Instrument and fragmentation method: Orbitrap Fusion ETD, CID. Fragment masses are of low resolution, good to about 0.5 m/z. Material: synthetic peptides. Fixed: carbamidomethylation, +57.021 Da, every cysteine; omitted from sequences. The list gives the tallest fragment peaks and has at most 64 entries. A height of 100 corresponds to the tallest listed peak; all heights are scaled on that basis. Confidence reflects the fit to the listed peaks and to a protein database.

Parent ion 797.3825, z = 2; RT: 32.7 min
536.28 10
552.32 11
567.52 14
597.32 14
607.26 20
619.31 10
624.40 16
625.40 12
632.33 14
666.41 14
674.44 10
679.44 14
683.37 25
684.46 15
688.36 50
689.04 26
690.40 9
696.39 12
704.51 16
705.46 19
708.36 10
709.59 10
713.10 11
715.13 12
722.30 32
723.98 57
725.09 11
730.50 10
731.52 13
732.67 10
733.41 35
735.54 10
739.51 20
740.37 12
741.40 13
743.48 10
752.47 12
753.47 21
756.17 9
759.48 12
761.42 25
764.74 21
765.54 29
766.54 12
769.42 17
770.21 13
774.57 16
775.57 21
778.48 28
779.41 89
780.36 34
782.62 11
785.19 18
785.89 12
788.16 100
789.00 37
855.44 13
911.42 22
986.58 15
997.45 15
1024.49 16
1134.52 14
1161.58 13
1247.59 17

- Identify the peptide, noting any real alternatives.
  1. SPTFHLGDAAHLQAE, 99%

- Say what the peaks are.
  597.32,y(5)
739.51,y(7)
911.42,y(9)
1024.49,y(10)
1161.58,y(11)
705.46,y(13)^2
683.37,b(6)
855.44,b(8)
997.45,b(10)
1134.52,b(11)
1247.59,b(12)
688.36,b(13)^2
723.98,b(14)^2
552.32,b(5)-H2O
722.30,y(7)-NH3 or b(7)-H2O
788.16,prec-H2O^2